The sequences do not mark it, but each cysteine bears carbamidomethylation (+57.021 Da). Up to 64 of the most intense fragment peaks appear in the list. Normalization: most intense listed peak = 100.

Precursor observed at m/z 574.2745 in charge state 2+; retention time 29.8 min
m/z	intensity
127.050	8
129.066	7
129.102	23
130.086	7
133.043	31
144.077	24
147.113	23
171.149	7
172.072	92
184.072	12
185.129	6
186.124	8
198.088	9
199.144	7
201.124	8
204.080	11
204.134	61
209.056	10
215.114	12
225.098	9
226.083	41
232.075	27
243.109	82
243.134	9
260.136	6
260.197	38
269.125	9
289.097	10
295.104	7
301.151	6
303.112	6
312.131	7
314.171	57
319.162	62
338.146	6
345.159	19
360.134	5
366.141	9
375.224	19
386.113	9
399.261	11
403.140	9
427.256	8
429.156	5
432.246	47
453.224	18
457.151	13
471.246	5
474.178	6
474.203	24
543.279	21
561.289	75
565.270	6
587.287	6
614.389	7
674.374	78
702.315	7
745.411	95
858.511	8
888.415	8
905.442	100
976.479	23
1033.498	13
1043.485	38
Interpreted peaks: 129.066 int. GA, 129.102 y1-H2O, 130.086 y1-NH3, 133.043 immonium C(cam), 144.077 a2, 147.113 y1, 172.072 b2, 185.129 int. AI, 186.124 y2-H2O, 204.080 int. AC-CO, 204.134 y2, 215.114 a3, 225.098 b3-H2O, 226.083 b3-NH3, 232.075 int. AC, 243.109 b3, 243.134 int. IE, 289.097 int. GAC, 301.151 y3-H2O, 303.112 int. ACA, 314.171 int. AIE, 319.162 y3, 345.159 int. CAI, 360.134 int. GACA, 386.113 b4-NH3, 403.140 b4, 427.256 int. AIEI, 432.246 y4, 453.224 y8(2+), 457.151 b5-NH3, 471.246 int. IEID, 474.178 b5, 474.203 int. CAIE, 543.279 y5-H2O, 561.289 y5, 565.270 precursor-H2O(2+), 674.374 y6, 745.411 y7, 888.415 y8-NH3, 905.442 y8, 976.479 y9, 1033.498 y10
Putative peptide: NGACAIEIDGK [very high, 99%]
Mods: only the fixed ones; Formula: C46H78N14O18S; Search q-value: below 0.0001; Protein match: Chaperone protein DnaK (dnaK, A0AA86AMD5); Residues: 97-107; Taxon: Sulfurospirillum multivorans; Precursor neutral mass: 1146.534 Da; Order taken from the database: none

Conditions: Species listed for the study: Sulfurospirillum multivorans and Sulfurospirillum cavolei NBRC 109482. Recorded for this sample: material: cells; extract: crude extract, short SDS gel cleanup. Proteolytic enzyme: trypsin. Fragment spectra were generated by HCD and measured on Orbitrap Fusion.